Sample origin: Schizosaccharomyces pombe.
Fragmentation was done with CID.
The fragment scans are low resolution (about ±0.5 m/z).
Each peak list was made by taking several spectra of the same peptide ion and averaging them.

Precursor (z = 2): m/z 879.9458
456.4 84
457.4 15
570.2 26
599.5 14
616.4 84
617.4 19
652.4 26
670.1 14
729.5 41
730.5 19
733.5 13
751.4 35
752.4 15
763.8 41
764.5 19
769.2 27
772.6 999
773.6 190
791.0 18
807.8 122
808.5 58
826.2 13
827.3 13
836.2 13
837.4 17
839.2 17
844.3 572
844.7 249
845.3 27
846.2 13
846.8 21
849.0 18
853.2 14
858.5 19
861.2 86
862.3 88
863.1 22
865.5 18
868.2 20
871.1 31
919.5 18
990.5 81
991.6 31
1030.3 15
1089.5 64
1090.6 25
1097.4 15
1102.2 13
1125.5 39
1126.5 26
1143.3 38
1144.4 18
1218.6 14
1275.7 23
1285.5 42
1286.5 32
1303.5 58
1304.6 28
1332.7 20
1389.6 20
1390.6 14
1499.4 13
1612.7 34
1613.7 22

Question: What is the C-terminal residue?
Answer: K, that is, lysine.

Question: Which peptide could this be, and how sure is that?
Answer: GSAPGGGGEVNFLC[Carbamidomethyl]PVIK
Certainty: 0.99

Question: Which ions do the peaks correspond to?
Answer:
* 456.4 = y4+
* 616.4 = y5+
* 729.5 = y6+
* 990.5 = y8+
* 1089.5 = y9+
* 1275.7 = y11+
* 1389.6 = y13+
* 772.6 = y15++
* 807.8 = y16++
* 769.2 = b10+
* 1143.3 = b13+
* 1303.5 = b14+
* 1612.7 = b17+
* 751.4 = b10-H2O+
* 1125.5 = b13-H2O+
* 1285.5 = b14-H2O+
* 871.1 = precursor-H2O++
* 457.4 = y4+ isotope
* 617.4 = y5+ isotope
* 730.5 = y6+ isotope
* 752.4 = b10-H2O+ isotope
* 991.6 = y8+ isotope
* 1090.6 = y9+ isotope
* 1144.4 = b13+ isotope
* 1304.6 = b14+ isotope
* 1390.6 = y13+ isotope
* 1613.7 = b17+ isotope